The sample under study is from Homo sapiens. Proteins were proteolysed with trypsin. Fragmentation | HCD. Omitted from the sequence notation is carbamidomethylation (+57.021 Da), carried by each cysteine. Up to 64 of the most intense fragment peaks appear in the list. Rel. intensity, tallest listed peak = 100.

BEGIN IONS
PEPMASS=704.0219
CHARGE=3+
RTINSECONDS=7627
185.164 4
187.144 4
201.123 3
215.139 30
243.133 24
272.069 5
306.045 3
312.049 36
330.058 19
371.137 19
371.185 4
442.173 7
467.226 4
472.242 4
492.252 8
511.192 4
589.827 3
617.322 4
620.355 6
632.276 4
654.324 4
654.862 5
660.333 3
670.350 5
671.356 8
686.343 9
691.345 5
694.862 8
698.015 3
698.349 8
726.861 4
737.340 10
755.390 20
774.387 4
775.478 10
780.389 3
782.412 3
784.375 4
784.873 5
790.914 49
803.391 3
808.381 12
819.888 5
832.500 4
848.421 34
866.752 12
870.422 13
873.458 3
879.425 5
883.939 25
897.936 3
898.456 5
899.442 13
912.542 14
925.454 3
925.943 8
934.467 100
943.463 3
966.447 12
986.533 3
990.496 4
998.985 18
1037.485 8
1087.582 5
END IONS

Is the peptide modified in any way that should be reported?
No, nothing to report.

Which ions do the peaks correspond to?
y6 (780.389), y7 +Y (943.463), y7++ (472.242), y10++ +RLE (671.356), y12++ +PA (755.390), y13++ +A (790.914), y14++ +D (848.421), y15++ +A (883.939), y16++ +T (934.467), y17++ +E (998.985), b2 +LE (243.133), b7 (698.349), y7-H2O (925.454), y13-NH3++ (782.412), y16-NH3++ (925.943), y17-NH3++ (990.496), b14-NH3++ (803.391), a2 (215.139), prec-H2O+++ (698.015)

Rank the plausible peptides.
LETADAPARLEYYENARK, probability 99%

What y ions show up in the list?
y6, y7, y10, y12, y13, y14, y15, y16 and y17.

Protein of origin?
Insulin receptor substrate 4 (IRS4, O14654), residues 100 to 117.

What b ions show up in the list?
b2 and b7.

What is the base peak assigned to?
Identity of m/z 934.467: y16++ - the last 16 residues (TADAPARLEYYENARK), charge 2+.